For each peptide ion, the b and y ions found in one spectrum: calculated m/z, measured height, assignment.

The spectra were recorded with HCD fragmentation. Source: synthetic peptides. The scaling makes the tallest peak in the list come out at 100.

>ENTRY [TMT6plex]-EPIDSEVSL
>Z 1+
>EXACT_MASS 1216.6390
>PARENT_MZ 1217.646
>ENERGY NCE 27
m/e & Height (%) & Annotation \\
359.2128 & 59 & b_1 \\
456.2656 & 4 & b_2 \\
569.3496 & 22 & b_3 \\
684.3766 & 100 & b_4 \\
771.4086 & 13 & b_5 \\
859.4407 & 32 & y_8 \\
900.4512 & 50 & b_6 \\
999.5196 & 60 & b_7 \\
1086.5516 & 26 & b_8 \\
//

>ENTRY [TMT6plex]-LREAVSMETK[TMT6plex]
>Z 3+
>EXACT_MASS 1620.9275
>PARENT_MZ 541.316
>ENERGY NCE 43
m/e & Height (%) & Annotation \\
239.1653 & 2 & y_2²⁺ \\
250.1813 & 25 & b_2²⁺ \\
314.7026 & 31 & b_3²⁺ \\
343.2543 & 17 & b_1 \\
350.2212 & 28 & b_4²⁺ \\
376.2757 & 100 & y_1 \\
399.7554 & 10 & b_5²⁺ \\
443.2714 & 31 & b_6²⁺ \\
477.3234 & 87 & y_2 \\
499.3554 & 6 & b_2 \\
508.7917 & 15 & b_7²⁺ \\
573.3129 & 24 & b_8²⁺ \\
606.3660 & 49 & y_3 \\
623.8368 & 4 & b_9²⁺ \\
628.3979 & 5 & b_3 \\
699.4351 & 11 & b_4 \\
737.4065 & 17 & y_4 \\
798.5035 & 6 & b_5 \\
824.4385 & 27 & y_5 \\
885.5355 & 12 & b_6 \\
923.5070 & 4 & y_6 \\
1016.5760 & 3 & b_7 \\
1123.5867 & 3 & y_8 \\
1145.6187 & 6 & b_8 \\
//

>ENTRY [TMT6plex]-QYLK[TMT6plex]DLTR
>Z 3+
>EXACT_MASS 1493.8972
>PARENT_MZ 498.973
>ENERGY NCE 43
m/e & Height (%) & Annotation \\
175.1190 & 99 & y_1 \\
276.1666 & 11 & y_2 \\
358.2288 & 51 & b_1 \\
389.2507 & 93 & y_3 \\
431.2714 & 3 & y_5²⁺ \\
487.8134 & 5 & y_6²⁺ \\
496.3207 & 16 & b_4²⁺ \\
504.2776 & 11 & y_4 \\
521.2921 & 32 & b_2 \\
553.8342 & 100 & b_5²⁺ \\
569.3451 & 11 & y_7²⁺ \\
610.3762 & 8 & b_6²⁺ \\
634.3762 & 13 & b_3 \\
660.9000 & 9 & b_7²⁺ \\
861.5355 & 2 & y_5 \\
974.6196 & 1 & y_6 \\
1137.6830 & 4 & y_7 \\
//

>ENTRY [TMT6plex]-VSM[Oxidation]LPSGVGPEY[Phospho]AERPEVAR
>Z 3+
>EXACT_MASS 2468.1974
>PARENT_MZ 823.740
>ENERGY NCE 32
m/e & Height (%) & Annotation \\
175.1190 & 42 & y_1 \\
246.1561 & 13 & y_2 \\
329.2386 & 47 & b_1 \\
345.2245 & 26 & y_3 \\
364.2141 & 63 & y_6²⁺ \\
416.2707 & 14 & b_2 \\
428.7354 & 12 & y_7²⁺ \\
464.2540 & 17 & y_8²⁺ \\
563.3060 & 27 & b_3 \\
571.3198 & 60 & y_5 \\
585.7688 & 32 & y_9²⁺ \\
676.3901 & 58 & b_4 \\
698.8165 & 45 & y_11²⁺ \\
727.3272 & 100 & y_12²⁺ \\
776.8614 & 21 & y_13²⁺ \\
805.3721 & 30 & y_14²⁺ \\
860.4749 & 8 & b_6 \\
897.4146 & 69 & y_16²⁺ \\
917.4964 & 22 & b_7 \\
949.9497 & 27 & b_15²⁺ \\
953.9565 & 16 & y_17²⁺ \\
1016.5648 & 27 & b_8 \\
1062.9973 & 5 & b_17²⁺ \\
1070.9902 & 17 & y_19²⁺ \\
1073.5863 & 13 & b_9 \\
1112.5316 & 6 & b_18²⁺ \\
1148.0502 & 11 & b_19²⁺ \\
1170.5303 & 7 & y_9 \\
1396.6256 & 6 & y_11 \\
1453.6471 & 14 & y_12 \\
//

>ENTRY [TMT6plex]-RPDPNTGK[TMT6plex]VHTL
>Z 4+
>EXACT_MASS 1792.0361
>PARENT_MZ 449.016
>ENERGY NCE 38
m/e & Height (%) & Annotation \\
132.1019 & 2 & y_1 \\
193.6393 & 2 & b_1²⁺ \\
233.1496 & 4 & y_2 \\
299.6791 & 100 & b_3²⁺ \\
370.2085 & 1 & y_3 \\
405.2270 & 2 & b_5²⁺ \\
442.2628 & 14 & b_8³⁺ \\
475.2856 & 16 & b_9³⁺ \\
520.9719 & 3 & b_10³⁺ \\
598.3510 & 5 & b_3 \\
662.8905 & 3 & b_8²⁺ \\
712.4247 & 1 & b_9²⁺ \\
//

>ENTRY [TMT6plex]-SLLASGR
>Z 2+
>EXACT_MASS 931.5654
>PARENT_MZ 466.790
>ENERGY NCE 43
m/e & Height (%) & Annotation \\
175.1190 & 100 & y_1 \\
232.1404 & 17 & y_2 \\
317.2022 & 65 & b_1 \\
319.1725 & 14 & y_3 \\
390.2096 & 20 & y_4 \\
430.2863 & 97 & b_2 \\
503.2936 & 15 & y_5 \\
543.3704 & 64 & b_3 \\
614.4075 & 27 & b_4 \\
616.3777 & 10 & y_6 \\
701.4395 & 6 & b_5 \\
//

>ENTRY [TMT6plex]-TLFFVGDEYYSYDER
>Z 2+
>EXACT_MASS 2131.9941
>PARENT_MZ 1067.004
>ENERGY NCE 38
m/e & Height (%) & Annotation \\
175.1190 & 31 & y_1 \\
304.1616 & 100 & y_2 \\
331.2179 & 45 & b_1 \\
419.1885 & 5 & y_3 \\
444.3019 & 36 & b_2 \\
582.2518 & 2 & y_4 \\
591.3704 & 37 & b_3 \\
669.2839 & 4 & y_5 \\
738.4388 & 24 & b_4 \\
832.3472 & 3 & y_6 \\
837.5072 & 9 & b_5 \\
894.5287 & 3 & b_6 \\
995.4105 & 6 & y_7 \\
1009.5556 & 10 & b_7 \\
1124.4531 & 14 & y_8 \\
1138.5981 & 7 & b_8 \\
1239.4800 & 2 & y_9 \\
1296.5015 & 7 & y_10 \\
1301.6615 & 3 & b_9 \\
1395.5699 & 4 & y_11 \\
1542.6383 & 3 & y_12 \\
1689.7068 & 2 & y_13 \\
//

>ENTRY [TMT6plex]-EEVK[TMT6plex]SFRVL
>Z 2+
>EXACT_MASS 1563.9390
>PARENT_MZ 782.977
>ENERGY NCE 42
m/e & Height (%) & Annotation \\
231.1703 & 22 & y_2 \\
359.2128 & 76 & b_1 \\
387.2714 & 20 & y_3 \\
472.7945 & 15 & b_4²⁺ \\
488.2554 & 100 & b_2 \\
489.8185 & 4 & y_6²⁺ \\
516.3105 & 15 & b_5²⁺ \\
534.3398 & 19 & y_4 \\
539.3527 & 11 & y_7²⁺ \\
587.3238 & 46 & b_3 \\
589.8447 & 12 & b_6²⁺ \\
603.8740 & 13 & y_8²⁺ \\
621.3719 & 20 & y_5 \\
667.8953 & 32 & b_7²⁺ \\
717.4294 & 8 & b_8²⁺ \\
944.5817 & 8 & b_4 \\
1031.6138 & 4 & b_5 \\
1077.6982 & 21 & y_7 \\
1206.7407 & 19 & y_8 \\
//

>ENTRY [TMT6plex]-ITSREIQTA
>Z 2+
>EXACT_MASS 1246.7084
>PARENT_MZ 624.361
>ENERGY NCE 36
m/e & Height (%) & Annotation \\
191.1026 & 53 & y_2 \\
319.1612 & 17 & y_3 \\
343.2543 & 63 & b_1 \\
344.2212 & 34 & b_4²⁺ \\
408.7425 & 49 & b_5²⁺ \\
444.3019 & 17 & b_2 \\
465.2845 & 31 & b_6²⁺ \\
529.3138 & 100 & b_7²⁺ \\
531.3340 & 17 & b_3 \\
579.8376 & 53 & b_8²⁺ \\
717.3890 & 5 & y_6 \\
804.4210 & 20 & y_7 \\
816.4777 & 5 & b_5 \\
905.4687 & 95 & y_8 \\
929.5618 & 12 & b_6 \\
1057.6204 & 10 & b_7 \\
//

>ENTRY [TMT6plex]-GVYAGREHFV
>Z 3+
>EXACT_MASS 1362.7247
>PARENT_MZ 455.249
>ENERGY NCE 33
m/e & Height (%) & Annotation \\
118.0863 & 2 & y_1 \\
265.1547 & 9 & y_2 \\
287.1917 & 1 & b_1 \\
386.2601 & 10 & b_2 \\
417.2452 & 6 & b_6²⁺ \\
481.7665 & 20 & b_7²⁺ \\
549.3234 & 7 & b_3 \\
550.2960 & 100 & b_8²⁺ \\
623.8301 & 5 & b_9²⁺ \\
744.3787 & 2 & y_6 \\
815.4158 & 2 & y_7 \\
962.5257 & 1 & b_7 \\
//

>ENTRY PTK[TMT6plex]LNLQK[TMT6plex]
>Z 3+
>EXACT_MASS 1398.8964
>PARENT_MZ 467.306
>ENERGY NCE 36
m/e & Height (%) & Annotation \\
199.1077 & 17 & b_2 \\
252.6708 & 3 & y_2²⁺ \\
278.6864 & 62 & b_3²⁺ \\
335.2285 & 24 & b_4²⁺ \\
376.2757 & 98 & y_1 \\
392.2499 & 19 & b_5²⁺ \\
448.7920 & 8 & b_6²⁺ \\
504.3343 & 100 & y_2 \\
556.3656 & 23 & b_3 \\
601.4053 & 22 & y_6²⁺ \\
617.4184 & 59 & y_3 \\
651.9291 & 24 & y_7²⁺ \\
669.4497 & 9 & b_4 \\
731.4613 & 30 & y_4 \\
783.4926 & 9 & b_5 \\
844.5453 & 7 & y_5 \\
896.5767 & 2 & b_6 \\
//

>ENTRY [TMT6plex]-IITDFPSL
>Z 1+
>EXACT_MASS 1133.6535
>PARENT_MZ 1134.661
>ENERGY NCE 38
m/e & Height (%) & Annotation \\
219.1339 & 2 & y_2 \\
316.1867 & 9 & y_3 \\
343.2543 & 66 & b_1 \\
456.3383 & 29 & b_2 \\
463.2551 & 2 & y_4 \\
557.3860 & 12 & b_3 \\
672.4130 & 100 & b_4 \\
819.4814 & 8 & b_5 \\
//

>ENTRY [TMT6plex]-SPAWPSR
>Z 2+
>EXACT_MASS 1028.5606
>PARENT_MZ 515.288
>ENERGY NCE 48
m/e & Height (%) & Annotation \\
175.1190 & 98 & y_1 \\
262.1510 & 6 & y_2 \\
317.2022 & 92 & b_1 \\
359.2037 & 43 & y_3 \\
414.2550 & 13 & b_2 \\
485.2921 & 100 & b_3 \\
545.2831 & 13 & y_4 \\
616.3202 & 9 & y_5 \\
671.3714 & 9 & b_4 \\
713.3729 & 17 & y_6 \\
//